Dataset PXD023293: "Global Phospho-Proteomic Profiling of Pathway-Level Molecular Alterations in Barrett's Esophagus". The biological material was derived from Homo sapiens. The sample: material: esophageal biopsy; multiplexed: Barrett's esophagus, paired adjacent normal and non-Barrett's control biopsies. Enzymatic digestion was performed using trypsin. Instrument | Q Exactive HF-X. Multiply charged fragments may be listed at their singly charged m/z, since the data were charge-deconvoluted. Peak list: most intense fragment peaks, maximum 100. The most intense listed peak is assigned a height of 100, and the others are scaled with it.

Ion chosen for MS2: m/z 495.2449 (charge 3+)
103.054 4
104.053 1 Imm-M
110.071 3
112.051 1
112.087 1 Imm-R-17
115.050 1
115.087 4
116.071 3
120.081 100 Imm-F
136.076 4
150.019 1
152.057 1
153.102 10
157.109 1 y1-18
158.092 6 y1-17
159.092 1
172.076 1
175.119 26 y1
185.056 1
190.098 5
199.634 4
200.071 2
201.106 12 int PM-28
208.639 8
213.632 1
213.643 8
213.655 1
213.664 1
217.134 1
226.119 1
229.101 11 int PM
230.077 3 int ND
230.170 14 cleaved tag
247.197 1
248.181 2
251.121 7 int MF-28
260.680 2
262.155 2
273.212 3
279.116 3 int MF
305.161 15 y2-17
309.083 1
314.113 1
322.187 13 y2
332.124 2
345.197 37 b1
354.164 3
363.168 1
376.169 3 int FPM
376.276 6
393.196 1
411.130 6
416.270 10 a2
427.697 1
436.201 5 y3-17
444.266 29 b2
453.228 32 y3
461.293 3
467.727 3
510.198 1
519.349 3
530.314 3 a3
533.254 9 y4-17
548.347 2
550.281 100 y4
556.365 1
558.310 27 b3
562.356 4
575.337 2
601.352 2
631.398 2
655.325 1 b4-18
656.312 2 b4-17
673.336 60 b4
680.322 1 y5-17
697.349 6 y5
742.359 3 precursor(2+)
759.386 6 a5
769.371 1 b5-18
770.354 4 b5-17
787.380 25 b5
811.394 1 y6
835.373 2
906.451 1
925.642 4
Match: (tmt)-DVNDNFPMFR [high]
Modifications: a TMT 6/10/11-plex tag on the N-terminus; Formula: C63[13C]4H99N16[15N]O19S; Calculated mass: 1482.7128 Da; Explained intensity: 81%; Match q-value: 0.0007; Protein: Desmoglein-3 (DSG3, P32926); Location: 259-268; Observed mass: 1482.713 Da; Order not shown by the fragments: none